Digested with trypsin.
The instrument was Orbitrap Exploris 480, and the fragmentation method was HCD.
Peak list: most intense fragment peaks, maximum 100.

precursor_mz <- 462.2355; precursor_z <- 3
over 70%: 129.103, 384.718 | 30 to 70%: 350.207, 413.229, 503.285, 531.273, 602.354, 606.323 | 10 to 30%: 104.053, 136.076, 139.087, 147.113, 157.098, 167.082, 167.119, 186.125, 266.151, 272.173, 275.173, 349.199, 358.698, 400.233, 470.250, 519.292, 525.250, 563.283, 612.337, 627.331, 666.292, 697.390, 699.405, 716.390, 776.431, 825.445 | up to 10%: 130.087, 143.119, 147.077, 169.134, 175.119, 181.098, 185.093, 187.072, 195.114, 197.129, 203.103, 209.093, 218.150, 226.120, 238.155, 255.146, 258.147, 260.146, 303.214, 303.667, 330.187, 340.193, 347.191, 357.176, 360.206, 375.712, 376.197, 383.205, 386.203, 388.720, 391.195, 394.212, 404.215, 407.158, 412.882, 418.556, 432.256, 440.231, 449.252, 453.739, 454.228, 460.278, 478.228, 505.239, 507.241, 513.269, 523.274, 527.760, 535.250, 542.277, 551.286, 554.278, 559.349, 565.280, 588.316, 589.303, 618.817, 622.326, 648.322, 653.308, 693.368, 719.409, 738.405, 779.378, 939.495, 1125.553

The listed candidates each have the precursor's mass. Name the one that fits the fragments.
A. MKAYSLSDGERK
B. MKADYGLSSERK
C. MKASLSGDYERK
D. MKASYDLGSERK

Candidate B, MKADYGLSSERK.

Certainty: 0.99
Peak annotations:
104.053: imm. M
129.103: y1-18
130.087: y1-17
136.076: imm. Y
147.113: y1
258.147: internal GLS
260.146: b2
303.214: y2
303.667: y5^2+
360.206: y6^2+
388.720: y7^2+
407.158: internal ADYG
418.556: y11^3+
432.256: y3
470.250: y8^2+
519.292: y4
527.760: y9^2+
554.278: y10-18^2+
563.283: y10^2+
588.316: y5-18
589.303: y5-17
606.323: y5
618.817: y11-17^2+
627.331: y11^2+
666.292: b6
719.409: y6
776.431: y7
779.378: b7
939.495: y8
1125.553: y10